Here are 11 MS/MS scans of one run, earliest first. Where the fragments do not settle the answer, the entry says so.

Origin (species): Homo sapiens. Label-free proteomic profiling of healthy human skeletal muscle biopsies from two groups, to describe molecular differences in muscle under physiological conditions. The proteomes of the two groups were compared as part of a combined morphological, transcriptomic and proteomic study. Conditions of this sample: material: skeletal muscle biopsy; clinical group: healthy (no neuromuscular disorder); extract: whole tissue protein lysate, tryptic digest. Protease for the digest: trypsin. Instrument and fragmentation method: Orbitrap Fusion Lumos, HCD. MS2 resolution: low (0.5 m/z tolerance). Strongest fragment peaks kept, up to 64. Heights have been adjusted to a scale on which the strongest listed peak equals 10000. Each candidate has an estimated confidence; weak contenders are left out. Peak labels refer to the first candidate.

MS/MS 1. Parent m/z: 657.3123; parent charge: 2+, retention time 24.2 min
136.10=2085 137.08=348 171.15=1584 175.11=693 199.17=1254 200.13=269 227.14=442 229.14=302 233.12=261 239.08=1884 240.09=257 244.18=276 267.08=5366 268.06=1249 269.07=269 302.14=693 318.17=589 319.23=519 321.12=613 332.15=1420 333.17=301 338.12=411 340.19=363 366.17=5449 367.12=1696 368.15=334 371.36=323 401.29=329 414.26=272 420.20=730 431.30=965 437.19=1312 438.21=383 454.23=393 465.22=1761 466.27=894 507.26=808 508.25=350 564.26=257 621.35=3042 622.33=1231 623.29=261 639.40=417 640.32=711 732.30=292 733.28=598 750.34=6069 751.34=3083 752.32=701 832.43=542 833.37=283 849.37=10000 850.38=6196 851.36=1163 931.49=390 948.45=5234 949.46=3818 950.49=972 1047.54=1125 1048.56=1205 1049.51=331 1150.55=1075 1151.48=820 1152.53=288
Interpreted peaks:
175.11	y1
420.20	y4
507.26	y5
621.35	y6
750.34	y7
849.37	y8
948.45	y9
1047.54	y10
1150.55	y11
267.08	b2
366.17	b3
465.22	b4
564.26	b5
244.18	y2-H2O
732.30	y7-H2O
733.28	y7-NH3
832.43	y8-NH3
931.49	y9-NH3
239.08	a2
338.12	a3
437.19	a4
367.12	b3 isotope
508.25	y5 isotope
622.33	y6 isotope
751.34	y7 isotope
833.37	y8-NH3 isotope
850.38	y8 isotope
949.46	y9 isotope
1151.48	y11 isotope
Best match: YCVVVENSTGSR (prob. 0.99)

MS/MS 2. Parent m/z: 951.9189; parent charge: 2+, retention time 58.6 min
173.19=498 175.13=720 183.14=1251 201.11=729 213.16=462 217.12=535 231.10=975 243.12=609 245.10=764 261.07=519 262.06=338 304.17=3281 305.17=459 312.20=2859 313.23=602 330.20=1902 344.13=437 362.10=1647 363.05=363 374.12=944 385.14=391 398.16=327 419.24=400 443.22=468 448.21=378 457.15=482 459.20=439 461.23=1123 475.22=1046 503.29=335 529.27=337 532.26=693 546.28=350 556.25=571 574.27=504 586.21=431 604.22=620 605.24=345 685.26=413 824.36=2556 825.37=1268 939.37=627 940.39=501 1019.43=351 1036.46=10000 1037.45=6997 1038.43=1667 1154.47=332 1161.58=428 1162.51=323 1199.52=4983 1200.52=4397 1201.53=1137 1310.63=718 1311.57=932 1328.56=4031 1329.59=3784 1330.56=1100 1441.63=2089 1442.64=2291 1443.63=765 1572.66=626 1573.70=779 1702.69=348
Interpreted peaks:
175.13	y1
304.17	y2
419.24	y3
532.26	y4
824.36	y6
939.37	y7
1036.46	y8
1199.52	y9
1328.56	y10
1441.63	y11
1572.66	y12
201.11	b2
330.20	b3
461.23	b4
574.27	b5
1019.43	y8-NH3
1310.63	y10-H2O
1311.57	y10-NH3
183.14	b2-H2O
312.20	b3-H2O
443.22	b4-H2O
556.25	b5-H2O
685.26	b6-H2O
173.19	a2
546.28	a5
825.37	y6 isotope
1037.45	y8 isotope
1200.52	y9 isotope
1329.59	y10 isotope
1442.64	y11 isotope
Best match: VTEMLEYPDYELDER with an M+1 precursor (prob. 0.55)

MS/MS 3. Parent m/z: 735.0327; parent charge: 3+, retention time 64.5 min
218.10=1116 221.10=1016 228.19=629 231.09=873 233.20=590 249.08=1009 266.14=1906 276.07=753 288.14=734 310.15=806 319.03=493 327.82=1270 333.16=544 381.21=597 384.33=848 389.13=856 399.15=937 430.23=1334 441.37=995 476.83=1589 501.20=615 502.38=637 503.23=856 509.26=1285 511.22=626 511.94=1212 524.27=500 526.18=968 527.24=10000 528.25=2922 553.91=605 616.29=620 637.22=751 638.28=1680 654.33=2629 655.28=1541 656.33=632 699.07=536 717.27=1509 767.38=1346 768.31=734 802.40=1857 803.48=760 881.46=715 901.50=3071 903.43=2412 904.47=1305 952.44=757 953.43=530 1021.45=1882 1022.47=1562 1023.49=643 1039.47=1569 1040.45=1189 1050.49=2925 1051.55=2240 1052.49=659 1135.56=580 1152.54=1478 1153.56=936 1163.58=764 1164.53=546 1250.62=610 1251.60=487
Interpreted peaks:
218.10	y2
333.16	y3
430.23	y4
527.24	y5
904.47	y8
266.14	b2
654.33	b5
327.82	b5++
767.38	b6
384.33	b6++
881.46	b7
441.37	b7++
952.44	b8
476.83	b8++
1039.47	b9
1152.54	b10
638.28	y6-H2O
249.08	b2-NH3
637.22	b5-NH3
1021.45	b9-H2O
511.22	b9-H2O++
1135.56	b10-NH3
509.26	b4-NH3 or y5-H2O
526.18	b4 or y9++
528.25	y5 isotope
768.31	b6 isotope
953.43	b8 isotope
1022.47	b9-H2O isotope
1040.45	b9 isotope
1153.56	b10 isotope
Best match: HQPYQLNASLFTFQ[Deamidated]PPDAK (prob. 0.25) or HQPYQLNASLFTFQPPDAK with an M+1 precursor (prob. 0.20) or HQPYQLN[Deamidated]ASLFTFQPPDAK (prob. 0.15)

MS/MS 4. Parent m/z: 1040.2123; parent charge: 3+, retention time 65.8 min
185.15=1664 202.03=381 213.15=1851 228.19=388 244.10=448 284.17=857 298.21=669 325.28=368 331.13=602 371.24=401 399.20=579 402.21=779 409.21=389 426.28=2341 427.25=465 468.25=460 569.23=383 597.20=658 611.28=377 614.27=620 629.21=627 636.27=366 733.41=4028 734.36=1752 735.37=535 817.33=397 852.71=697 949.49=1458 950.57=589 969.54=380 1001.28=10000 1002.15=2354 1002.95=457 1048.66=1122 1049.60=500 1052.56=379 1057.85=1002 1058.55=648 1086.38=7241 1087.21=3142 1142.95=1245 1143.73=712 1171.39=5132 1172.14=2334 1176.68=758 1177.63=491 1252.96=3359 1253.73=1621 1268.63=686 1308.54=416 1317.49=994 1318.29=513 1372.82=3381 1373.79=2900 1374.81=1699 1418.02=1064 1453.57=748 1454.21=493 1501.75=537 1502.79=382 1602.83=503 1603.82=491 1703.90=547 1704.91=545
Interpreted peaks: no assignments
Best match: unassigned

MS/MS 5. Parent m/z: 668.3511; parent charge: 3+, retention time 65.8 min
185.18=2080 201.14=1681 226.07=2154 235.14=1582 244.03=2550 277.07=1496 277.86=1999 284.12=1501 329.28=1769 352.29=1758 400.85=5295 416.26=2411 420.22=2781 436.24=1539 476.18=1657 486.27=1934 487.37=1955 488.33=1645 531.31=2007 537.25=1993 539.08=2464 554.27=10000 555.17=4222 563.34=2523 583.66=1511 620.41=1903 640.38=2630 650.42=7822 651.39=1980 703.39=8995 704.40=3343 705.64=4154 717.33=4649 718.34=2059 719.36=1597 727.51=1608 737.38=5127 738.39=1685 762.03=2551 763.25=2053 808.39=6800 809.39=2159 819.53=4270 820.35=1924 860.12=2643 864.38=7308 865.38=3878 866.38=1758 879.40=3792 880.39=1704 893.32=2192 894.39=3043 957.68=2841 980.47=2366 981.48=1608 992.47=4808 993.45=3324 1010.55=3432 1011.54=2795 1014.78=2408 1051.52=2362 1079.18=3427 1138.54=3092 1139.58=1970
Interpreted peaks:
329.28	y3
554.27	y5
277.86	y5++
717.33	y6
864.38	y7
993.45	y8
185.18	b2
284.12	b3
703.39	b8
400.85	b9++
1010.55	b11
537.25	y5-NH3
555.17	y5 isotope
704.40	b8 isotope
718.34	y6 isotope
865.38	y7 isotope
1011.54	b11 isotope
Best match: SPVPPGPAPPLQ[Deamidated]FYPQGPR (prob. 0.65) or SPVPPGPAPPLQFYPQGPR with an M+1 precursor (prob. 0.10) or SPVPPGPAPPLQFYPQ[Deamidated]GPR (prob. 0.05)

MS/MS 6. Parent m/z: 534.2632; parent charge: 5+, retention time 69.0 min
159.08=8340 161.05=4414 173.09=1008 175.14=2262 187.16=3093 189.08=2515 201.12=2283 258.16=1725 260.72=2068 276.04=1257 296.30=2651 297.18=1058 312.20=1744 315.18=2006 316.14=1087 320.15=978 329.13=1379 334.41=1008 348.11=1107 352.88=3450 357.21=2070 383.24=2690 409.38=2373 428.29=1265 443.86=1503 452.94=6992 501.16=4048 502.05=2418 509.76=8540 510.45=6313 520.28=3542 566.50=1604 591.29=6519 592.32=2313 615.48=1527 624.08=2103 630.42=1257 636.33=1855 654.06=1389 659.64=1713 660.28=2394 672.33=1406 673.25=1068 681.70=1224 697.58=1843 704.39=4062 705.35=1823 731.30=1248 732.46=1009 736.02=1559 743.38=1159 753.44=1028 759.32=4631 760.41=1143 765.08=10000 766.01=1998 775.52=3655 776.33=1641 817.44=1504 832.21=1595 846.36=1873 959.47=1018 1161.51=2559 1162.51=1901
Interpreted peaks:
175.14	y1
312.20	y2
383.24	y3
520.28	y4
260.72	y4++
591.29	y5
296.30	y5++
704.39	y6
352.88	y6++
817.44	y7
409.38	y7++
452.94	y8++
510.45	y9++
681.70	y12++
660.28	y18+++
765.08	y21+++
189.08	b2
276.04	b3
258.16	b3-H2O
357.21	b4-H2O
672.33	b7-H2O
743.38	b8-H2O
161.05	a2
759.32	b15-H2O++ or y21-H2O+++
592.32	y5 isotope
705.35	y6 isotope
Best match: GMSVSDLADKLSTDDLN[Deamidated]SLIAHAHR (prob. 0.70) or GMSVSDLADKLSTDDLNSLIAHAHR with an M+1 precursor (prob. 0.05)

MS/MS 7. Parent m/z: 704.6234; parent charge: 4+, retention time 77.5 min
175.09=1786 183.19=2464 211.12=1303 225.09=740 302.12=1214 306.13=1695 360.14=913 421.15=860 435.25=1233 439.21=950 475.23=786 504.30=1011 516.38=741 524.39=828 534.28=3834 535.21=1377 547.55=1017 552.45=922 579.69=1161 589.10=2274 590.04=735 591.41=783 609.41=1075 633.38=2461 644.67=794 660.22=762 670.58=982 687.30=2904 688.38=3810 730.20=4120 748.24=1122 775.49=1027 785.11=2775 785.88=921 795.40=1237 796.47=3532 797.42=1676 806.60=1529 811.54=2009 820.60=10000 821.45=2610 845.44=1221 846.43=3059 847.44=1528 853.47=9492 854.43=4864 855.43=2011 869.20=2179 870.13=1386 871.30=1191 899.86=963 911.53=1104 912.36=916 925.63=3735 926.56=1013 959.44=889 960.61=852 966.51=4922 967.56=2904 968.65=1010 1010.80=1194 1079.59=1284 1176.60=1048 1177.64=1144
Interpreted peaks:
175.09	y1
306.13	y2
435.25	y3
534.28	y4
633.38	y5
796.47	y6
853.47	y7
966.51	y8
1079.59	y9
1176.60	y10
225.09	b2
439.21	b4
552.45	b5
609.41	b6
795.40	b7
670.58	b12++
785.11	b15++
869.20	b17++
925.63	b18++
516.38	y4-H2O
421.15	b4-H2O
591.41	b6-H2O
589.10	b11++ or y10++
811.54	b16-H2O++ or y15-H2O++
820.60	y15++ or b16++
1010.80	b20++ or y19++
535.21	y4 isotope
797.42	y6 isotope
854.43	y7 isotope
967.56	y8 isotope
Best match: HSITLGWGKPVYDGGAPIIGYVVEMR (prob. 0.99)

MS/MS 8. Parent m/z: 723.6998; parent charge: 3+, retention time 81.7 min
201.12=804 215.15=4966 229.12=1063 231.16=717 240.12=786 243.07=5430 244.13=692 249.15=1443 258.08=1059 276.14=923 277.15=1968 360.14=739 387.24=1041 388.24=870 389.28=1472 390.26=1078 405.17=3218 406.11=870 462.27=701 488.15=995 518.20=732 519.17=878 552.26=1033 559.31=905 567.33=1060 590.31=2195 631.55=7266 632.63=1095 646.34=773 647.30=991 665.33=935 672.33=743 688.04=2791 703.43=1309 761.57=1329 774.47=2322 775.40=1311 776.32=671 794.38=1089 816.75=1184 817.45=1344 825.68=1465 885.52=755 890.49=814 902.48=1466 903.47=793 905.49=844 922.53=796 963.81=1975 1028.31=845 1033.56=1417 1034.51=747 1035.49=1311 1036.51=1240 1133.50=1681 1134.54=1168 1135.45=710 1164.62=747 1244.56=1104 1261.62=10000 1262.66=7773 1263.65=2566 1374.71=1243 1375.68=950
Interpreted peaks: no assignments
Best match: unassigned

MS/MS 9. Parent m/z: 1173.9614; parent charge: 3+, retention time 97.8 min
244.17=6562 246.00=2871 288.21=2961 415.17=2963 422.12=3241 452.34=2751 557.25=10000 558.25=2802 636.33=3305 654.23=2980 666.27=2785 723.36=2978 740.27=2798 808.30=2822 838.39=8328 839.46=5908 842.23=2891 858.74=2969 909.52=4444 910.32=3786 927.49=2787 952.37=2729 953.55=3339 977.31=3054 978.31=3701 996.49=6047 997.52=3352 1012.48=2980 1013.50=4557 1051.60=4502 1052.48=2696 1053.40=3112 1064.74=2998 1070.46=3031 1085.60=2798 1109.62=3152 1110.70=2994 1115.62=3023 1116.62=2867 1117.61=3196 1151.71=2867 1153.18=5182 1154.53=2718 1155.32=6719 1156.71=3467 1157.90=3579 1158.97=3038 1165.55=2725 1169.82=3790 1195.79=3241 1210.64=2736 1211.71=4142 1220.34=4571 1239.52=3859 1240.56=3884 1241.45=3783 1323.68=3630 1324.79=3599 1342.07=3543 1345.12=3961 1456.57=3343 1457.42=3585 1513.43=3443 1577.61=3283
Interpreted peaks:
244.17	y2
557.25	y5
838.39	y8
909.52	y9
996.49	y10
1109.62	y11
1210.64	y12
1323.68	y13
1012.48	y21++
246.00	b3
1115.62	b11
1155.32	b24++
723.36	y7-H2O
927.49	b9 or y19++
977.31	y20++ or b20++
558.25	y5 isotope
997.52	y10 isotope
1324.79	y13 isotope
Best match: SSAFPPNLLTSPPSVAVAESGSVITLSAPIAPSEPK with an M+1 precursor (prob. 0.90)

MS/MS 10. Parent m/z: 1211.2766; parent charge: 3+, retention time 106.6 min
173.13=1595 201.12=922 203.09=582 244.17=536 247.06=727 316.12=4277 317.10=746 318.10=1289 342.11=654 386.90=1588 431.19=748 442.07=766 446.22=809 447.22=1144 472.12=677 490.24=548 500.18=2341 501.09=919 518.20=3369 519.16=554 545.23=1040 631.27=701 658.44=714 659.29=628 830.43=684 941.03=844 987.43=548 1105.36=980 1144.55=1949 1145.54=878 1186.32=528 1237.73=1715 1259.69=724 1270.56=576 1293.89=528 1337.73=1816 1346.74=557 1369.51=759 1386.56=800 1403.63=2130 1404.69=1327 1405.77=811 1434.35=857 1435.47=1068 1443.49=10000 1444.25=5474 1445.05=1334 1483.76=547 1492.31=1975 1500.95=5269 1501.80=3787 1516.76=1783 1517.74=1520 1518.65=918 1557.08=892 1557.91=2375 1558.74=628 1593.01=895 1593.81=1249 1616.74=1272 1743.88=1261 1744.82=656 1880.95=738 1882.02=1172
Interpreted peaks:
446.22	y4
545.23	y5
658.44	y6
830.43	y8
1144.55	y10
1346.74	y12
1403.63	y13
1516.76	y14
1743.88	y16
1880.95	y17
941.03	y17++
1293.89	y23++
1443.49	y26++
1500.95	y27++
1557.08	y28++
1593.01	y29++
201.12	b2
316.12	b3
447.22	b4
518.20	b5
631.27	b6
1386.56	y13-NH3
1434.35	y26-H2O++
500.18	b5-H2O
490.24	a5
173.13	a2 or y3++
1105.36	y20++ or b20-H2O++
501.09	b5-H2O isotope
519.16	b5 isotope
1145.54	y10 isotope
1404.69	y13 isotope
1517.74	y14 isotope
1744.82	y16 isotope
Best match: SLDMAIDPDSLTYTVQHQVLGSDQWTALVTGLR with an M+1 precursor (prob. 0.55) or SLDMAIDPDSLTYTVQ[Deamidated]HQVLGSDQWTALVTGLR (prob. 0.25) or SLDMAIDPDSLTYTVQHQ[Deamidated]VLGSDQWTALVTGLR (prob. 0.05)

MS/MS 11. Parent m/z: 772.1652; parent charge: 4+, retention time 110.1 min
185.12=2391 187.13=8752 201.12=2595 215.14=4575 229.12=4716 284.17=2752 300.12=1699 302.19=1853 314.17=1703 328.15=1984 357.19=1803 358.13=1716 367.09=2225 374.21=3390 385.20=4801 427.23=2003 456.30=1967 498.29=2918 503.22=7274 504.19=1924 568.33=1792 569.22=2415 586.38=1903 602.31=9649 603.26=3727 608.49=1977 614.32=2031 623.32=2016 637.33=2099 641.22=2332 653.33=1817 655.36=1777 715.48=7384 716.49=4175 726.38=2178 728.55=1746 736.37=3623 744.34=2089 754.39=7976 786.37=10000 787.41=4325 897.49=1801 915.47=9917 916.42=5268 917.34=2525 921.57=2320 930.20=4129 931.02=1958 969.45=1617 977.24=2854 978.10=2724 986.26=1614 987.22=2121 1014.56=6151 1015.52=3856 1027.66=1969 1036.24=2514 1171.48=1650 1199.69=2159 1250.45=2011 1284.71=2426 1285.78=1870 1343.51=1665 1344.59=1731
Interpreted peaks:
374.21	y3
503.22	y4
602.31	y5
715.48	y6
786.37	y7
915.47	y8
1014.56	y9
215.14	b2
302.19	b3
930.20	b19++
1036.24	b21++
357.19	y3-NH3
897.49	y8-H2O
284.17	b3-H2O
385.20	b4-H2O
498.29	b5-H2O
569.22	b6-H2O
187.13	a2
504.19	y4 isotope
603.26	y5 isotope
716.49	y6 isotope
787.41	y7 isotope
916.42	y8 isotope
1015.52	y9 isotope
Best match: TLSTIATSTDAASVVHSTDLVVEAIVENLK with an M+1 precursor (prob. 0.85)